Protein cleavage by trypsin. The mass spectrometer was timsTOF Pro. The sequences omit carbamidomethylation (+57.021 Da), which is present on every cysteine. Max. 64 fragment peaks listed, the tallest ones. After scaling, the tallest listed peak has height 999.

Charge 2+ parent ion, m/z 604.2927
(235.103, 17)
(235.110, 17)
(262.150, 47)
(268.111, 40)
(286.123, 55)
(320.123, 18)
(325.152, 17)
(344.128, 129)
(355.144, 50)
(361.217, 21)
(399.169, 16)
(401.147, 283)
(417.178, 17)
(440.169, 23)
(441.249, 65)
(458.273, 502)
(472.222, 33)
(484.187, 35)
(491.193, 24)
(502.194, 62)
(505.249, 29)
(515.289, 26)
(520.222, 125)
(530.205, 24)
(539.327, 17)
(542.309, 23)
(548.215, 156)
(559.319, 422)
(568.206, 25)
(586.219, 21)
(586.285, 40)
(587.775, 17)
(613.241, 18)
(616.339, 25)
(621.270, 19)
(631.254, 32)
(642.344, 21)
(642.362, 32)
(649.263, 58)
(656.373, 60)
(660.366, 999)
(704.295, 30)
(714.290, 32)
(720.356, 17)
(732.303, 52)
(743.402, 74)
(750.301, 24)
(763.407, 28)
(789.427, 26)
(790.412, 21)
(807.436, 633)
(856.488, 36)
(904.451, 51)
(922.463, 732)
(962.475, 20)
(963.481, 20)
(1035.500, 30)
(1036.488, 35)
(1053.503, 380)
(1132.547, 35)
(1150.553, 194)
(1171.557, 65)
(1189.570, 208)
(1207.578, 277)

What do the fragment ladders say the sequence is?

The precursor appears at m/z 604.2927 with charge 2+; its neutral mass is 1206.571 Da.

y series, read from the C-terminus, beginning at water plus a proton (19.018):
y2 262.150: +243.132 = possibly D + K, or R + S
y3 361.217: +99.067 = V
y4 458.273: +97.056 = P
y5 559.319: +101.046 = T
y6 660.366: +101.047 = T
y7 807.436: +147.070 = F
y8 922.463: +115.027 = D
y9 1053.503: +131.040 = M
y10 1150.553: +97.050 = P
Gap between the last y ion and the whole peptide (MH+): 57.03 = G

Reading the b ions from the N-terminus, with a proton (1.007) as the start:
b ion 286.123: +285.116 = an unread stretch
b ion 401.147: +115.024 = D
b ion 548.215: +147.068 = F
b ion 649.263: +101.048 = T

Putting the steps together: GPMDFTTPV<243.132>. This is not a full sequence.

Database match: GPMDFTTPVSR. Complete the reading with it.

243.132 Da is SR, whose residues add up to 243.133.
Total: 1206.570 Da calculated, 1206.571 Da from the precursor.

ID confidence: almost certain, 99%
Fragment annotation:
262.150 → y2+
268.111 → b3-H2O+
286.123 → b3+
344.128 → PMD internal
361.217 → y3+
401.147 → b4+
441.249 → y4-NH3+
458.273 → y4+
491.193 → PMDF internal
520.222 → a5+
530.205 → b5-H2O+
548.215 → b5+
559.319 → y5+
621.270 → a6+
631.254 → b6-H2O+
642.362 → y6-H2O+
649.263 → b6+
660.366 → y6+
732.303 → b7-H2O+
789.427 → y7-H2O+
790.412 → y7-NH3+
807.436 → y7+
904.451 → y8-H2O+
922.463 → y8+
1035.500 → y9-H2O+
1053.503 → y9+
1132.547 → y10-H2O+
1150.553 → y10+
1207.578 → prec+